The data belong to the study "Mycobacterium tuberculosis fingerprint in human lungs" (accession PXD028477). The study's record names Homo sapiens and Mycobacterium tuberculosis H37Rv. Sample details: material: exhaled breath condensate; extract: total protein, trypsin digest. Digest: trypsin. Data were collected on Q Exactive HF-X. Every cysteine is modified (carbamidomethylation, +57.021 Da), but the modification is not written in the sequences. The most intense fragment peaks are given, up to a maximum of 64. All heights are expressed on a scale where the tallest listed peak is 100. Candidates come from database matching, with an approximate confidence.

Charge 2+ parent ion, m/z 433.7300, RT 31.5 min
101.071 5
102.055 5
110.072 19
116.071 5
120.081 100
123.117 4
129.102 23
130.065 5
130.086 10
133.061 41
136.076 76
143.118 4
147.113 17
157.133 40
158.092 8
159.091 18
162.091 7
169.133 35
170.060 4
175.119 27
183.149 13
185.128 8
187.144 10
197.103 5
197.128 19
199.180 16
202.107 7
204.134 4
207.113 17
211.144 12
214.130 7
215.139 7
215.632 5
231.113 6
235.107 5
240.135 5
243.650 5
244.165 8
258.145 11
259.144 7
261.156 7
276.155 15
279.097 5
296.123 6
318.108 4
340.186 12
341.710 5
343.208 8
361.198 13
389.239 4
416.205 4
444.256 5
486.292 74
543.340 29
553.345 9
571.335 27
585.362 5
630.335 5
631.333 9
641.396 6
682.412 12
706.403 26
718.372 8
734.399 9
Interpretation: GRFPLYN [favoured, 80%]; alternatively another sequence or form [outside chance, 20%]
Precursor neutral mass: 865.445 Da
Fragment annotation: 120.081: imm. F | 133.061: y1 | 136.076: imm. Y | 197.103: b2-NH3 | 214.130: b2 | 279.097: y2-NH3 | 296.123: y2 | 361.198: b3 | 543.340: a5 | 571.335: b5 | 706.403: a6 | 734.399: b6